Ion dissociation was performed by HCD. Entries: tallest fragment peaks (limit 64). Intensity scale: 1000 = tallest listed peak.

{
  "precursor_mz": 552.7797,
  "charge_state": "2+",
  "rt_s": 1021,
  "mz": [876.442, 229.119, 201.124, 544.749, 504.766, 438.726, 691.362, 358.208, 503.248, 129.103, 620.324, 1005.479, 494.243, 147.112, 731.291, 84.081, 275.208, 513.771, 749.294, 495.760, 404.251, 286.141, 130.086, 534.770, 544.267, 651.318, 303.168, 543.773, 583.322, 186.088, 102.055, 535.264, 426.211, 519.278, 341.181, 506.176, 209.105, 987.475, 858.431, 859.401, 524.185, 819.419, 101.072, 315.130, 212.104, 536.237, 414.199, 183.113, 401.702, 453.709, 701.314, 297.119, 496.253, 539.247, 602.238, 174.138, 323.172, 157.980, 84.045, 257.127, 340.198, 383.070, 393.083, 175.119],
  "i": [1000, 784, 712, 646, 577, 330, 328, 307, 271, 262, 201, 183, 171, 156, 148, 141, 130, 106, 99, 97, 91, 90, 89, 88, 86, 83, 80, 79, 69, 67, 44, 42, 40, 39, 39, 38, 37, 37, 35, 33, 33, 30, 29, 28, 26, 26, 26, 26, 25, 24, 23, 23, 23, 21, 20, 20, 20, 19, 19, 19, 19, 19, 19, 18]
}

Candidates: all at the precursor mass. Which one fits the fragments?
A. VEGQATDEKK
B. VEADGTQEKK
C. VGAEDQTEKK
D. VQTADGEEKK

Best fit: A
b and y ion matches: 15 for A, 9 for B, 6 for C and 6 for D.

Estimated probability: 99%
Fragment ions: immonium E-H2O at 84.045; immonium K-NH3 at 84.081; immonium Q at 101.072; immonium E at 102.055; y1-H2O at 129.103; y1-NH3 at 130.086; y1 at 147.112; int GQ at 186.088; a2 at 201.124; b2 at 229.119; int GQA at 257.127; y2 at 275.208; b3 at 286.141; int EGQ-H2O at 297.119; int EGQ at 315.130; y7-NH3 2+ at 401.702; y3 at 404.251; b4 at 414.199; y8 2+ at 438.726; y9-H2O 2+ at 494.243; y9 2+ at 503.248; y4 at 519.278; precursor-H2O 2+ at 543.773; precursor-NH3 2+ at 544.267; y5 at 620.324; y6 at 691.362; b7 at 701.314; y7 at 819.419; y8-H2O at 858.431; y8 at 876.442; y9-H2O at 987.475; y9 at 1005.479